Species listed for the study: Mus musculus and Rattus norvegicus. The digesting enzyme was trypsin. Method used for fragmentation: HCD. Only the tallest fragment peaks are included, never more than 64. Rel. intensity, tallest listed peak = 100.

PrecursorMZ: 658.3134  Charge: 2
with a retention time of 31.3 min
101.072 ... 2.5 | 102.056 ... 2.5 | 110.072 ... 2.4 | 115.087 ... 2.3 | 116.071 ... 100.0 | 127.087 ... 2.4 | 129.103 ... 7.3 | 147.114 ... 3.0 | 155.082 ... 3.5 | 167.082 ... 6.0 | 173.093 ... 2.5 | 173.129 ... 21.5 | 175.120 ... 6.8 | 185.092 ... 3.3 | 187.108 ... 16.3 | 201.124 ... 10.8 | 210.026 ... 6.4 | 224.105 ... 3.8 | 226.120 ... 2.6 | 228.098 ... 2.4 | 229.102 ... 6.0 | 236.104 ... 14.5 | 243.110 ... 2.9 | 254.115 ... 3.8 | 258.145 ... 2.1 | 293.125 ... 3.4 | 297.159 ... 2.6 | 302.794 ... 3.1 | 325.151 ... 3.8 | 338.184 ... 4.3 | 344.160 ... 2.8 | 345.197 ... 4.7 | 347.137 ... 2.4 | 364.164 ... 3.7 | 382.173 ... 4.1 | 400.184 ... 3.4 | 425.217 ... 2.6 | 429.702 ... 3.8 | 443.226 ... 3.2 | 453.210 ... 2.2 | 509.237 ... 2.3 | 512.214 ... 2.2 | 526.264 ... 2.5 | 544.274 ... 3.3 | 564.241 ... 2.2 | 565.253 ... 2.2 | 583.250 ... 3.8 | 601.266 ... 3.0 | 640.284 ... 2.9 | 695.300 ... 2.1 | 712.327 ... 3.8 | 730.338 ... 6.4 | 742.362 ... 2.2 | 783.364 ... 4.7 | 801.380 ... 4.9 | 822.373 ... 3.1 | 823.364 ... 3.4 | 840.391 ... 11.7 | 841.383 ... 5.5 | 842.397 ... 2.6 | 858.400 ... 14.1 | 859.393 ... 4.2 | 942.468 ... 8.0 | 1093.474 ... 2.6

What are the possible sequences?
SLGGQTGEAGPSSAP (near certain, 99%)

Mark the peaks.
[(116.071, "y1 +P"), (187.108, "y2 +A"), (201.124, "b2 +SL"), (258.145, "b3 +G"), (443.226, "b5 +GQ"), (544.274, "b6 +T"), (730.338, "b8 +GE"), (801.380, "b9 +A"), (858.400, "b10 +G"), (297.159, "b4-H2O"), (425.217, "b5-H2O"), (526.264, "b6-H2O"), (712.327, "b8-H2O"), (783.364, "b9-H2O"), (840.391, "b10-H2O"), (173.129, "a2"), (127.087, "internal-GP-CO"), (155.082, "internal-GP"), (167.082, "internal-PS-H2O"), (185.092, "internal-PS"), (226.120, "internal-AGP"), (243.110, "internal-GGQ"), (344.160, "internal-GGQT"), (101.072, "immonium Q"), (102.056, "immonium E")]